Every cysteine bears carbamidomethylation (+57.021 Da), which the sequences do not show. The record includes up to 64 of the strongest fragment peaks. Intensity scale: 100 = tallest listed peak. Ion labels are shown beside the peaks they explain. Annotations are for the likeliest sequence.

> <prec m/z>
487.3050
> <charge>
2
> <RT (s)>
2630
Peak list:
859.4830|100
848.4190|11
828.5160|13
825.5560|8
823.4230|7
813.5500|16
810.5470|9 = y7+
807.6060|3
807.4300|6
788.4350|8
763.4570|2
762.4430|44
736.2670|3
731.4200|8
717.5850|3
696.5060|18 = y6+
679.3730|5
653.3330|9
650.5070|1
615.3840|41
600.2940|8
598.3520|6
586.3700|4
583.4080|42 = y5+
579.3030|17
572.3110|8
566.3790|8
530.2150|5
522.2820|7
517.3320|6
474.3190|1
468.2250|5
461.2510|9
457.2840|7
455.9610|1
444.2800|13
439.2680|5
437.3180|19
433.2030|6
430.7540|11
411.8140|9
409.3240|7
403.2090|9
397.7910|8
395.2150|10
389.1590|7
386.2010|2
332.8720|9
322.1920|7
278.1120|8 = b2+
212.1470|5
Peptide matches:
  YNIPLILK | highly likely, 90%
Modifications: none | Chemical formula: C48H80N10O11 | Mass error: -5.5 ppm | Bond coverage: 3 of 7 | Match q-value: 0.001 | Source protein: Glycoamylase-like domain-containing protein (SAMN05444388_10452, A0A1M5M569) | Protein's organism: Flavobacterium johnsoniae | Residues the ladder does not order: P4-K8

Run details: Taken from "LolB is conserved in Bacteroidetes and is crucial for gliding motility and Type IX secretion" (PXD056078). The sample comes from Flavobacterium johnsoniae. Cleavage enzyme: trypsin. Instrument of acquisition: timsTOF Pro.